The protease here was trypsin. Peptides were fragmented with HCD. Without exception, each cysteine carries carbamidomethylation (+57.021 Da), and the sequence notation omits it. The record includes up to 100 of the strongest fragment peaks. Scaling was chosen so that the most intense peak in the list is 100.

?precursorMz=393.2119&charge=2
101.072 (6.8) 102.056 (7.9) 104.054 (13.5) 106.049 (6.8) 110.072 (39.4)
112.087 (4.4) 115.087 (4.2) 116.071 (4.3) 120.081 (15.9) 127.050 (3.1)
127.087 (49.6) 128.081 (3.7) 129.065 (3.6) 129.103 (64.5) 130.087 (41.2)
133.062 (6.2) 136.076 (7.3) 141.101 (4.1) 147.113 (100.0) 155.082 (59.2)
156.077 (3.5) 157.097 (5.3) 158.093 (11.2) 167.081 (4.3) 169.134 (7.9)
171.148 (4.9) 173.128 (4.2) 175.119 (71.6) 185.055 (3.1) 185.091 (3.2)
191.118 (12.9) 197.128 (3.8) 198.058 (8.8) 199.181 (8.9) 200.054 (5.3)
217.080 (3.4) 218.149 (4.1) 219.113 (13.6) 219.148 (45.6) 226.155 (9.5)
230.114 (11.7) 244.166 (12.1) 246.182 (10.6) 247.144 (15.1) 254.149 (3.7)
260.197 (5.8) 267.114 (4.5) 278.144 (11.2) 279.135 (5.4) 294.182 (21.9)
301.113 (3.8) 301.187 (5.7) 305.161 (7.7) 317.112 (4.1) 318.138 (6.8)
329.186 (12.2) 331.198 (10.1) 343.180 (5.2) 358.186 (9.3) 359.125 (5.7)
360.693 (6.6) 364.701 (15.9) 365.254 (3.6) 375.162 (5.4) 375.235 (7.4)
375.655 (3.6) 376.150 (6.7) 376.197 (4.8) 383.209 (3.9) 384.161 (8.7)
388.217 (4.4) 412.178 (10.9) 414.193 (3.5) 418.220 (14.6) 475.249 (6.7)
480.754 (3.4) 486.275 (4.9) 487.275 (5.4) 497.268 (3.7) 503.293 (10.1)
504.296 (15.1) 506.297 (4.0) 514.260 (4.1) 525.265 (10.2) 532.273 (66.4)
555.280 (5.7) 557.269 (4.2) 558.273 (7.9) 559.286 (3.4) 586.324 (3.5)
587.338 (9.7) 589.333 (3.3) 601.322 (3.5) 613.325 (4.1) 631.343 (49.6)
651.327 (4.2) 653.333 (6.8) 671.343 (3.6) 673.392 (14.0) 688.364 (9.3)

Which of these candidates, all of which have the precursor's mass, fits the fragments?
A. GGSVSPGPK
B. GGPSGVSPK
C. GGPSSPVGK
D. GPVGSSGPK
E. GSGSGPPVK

Candidate D: GPVGSSGPK.

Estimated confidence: 0.99
Fragment assignments:
a2: 127.087
y1-H2O: 129.103
y1-NH3: 130.087
y1: 147.113
b2: 155.082
a3: 226.155
y2: 244.166
b3: 254.149
y3: 301.187
y8 2+: 364.701
y4: 388.217
y5: 475.249
y6-H2O: 514.260
y6: 532.273
y7-H2O: 613.325
y7: 631.343